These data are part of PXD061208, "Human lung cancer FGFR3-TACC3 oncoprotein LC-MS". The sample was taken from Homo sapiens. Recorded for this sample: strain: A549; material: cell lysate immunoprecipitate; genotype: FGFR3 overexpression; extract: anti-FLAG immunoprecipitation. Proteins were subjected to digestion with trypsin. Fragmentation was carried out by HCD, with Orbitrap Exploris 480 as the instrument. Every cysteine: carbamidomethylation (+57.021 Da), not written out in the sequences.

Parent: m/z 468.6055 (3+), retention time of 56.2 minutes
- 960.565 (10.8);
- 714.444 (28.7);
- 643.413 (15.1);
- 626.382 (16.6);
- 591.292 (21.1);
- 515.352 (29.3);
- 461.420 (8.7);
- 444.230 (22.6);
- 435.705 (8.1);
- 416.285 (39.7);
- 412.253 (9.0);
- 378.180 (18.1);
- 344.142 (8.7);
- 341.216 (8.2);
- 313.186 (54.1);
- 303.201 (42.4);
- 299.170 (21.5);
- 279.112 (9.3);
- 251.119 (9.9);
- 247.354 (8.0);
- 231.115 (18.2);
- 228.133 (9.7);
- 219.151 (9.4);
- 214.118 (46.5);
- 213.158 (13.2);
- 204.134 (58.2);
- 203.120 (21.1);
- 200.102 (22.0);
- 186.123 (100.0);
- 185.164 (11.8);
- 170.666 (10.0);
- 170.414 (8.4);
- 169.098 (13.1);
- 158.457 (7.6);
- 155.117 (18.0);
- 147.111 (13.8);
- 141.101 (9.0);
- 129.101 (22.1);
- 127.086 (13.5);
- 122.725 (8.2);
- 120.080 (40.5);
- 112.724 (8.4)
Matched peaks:
- 147.111: y1 +K
- 204.134: y2 +G
- 303.201: y3 +V
- 416.285: y4 +L
- 515.352: y5 +V
- 643.413: y6 +Q
- 714.444: y7 +A
- 214.118: b2 +NV
- 313.186: b3 +V
- 444.230: b4 +M
- 591.292: b5 +F
- 129.101: y1-H2O
- 626.382: y6-NH3
- 186.123: a2
- 185.164: internal-VL-CO
- 200.102: internal-AQ
- 203.120: internal-VM-CO
- 213.158: internal-VL
- 228.133: internal-QV
- 231.115: internal-VM
- 299.170: internal-VAQ
- 341.216: internal-QVL
- 378.180: internal-VMF
- 412.253: internal-AQVL
- 120.080: Imm-F
Peptide candidates:
  NVVMFVAQVLVGK (99%)
Modified residues: none
Molecular formula: C65H110N16O16S
Calculated monoisotopic mass: 1402.8006 Da
Precursor error: -4.2 ppm
Cleavages seen: 11 of 12
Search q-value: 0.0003
Observed mass: 1402.795 Da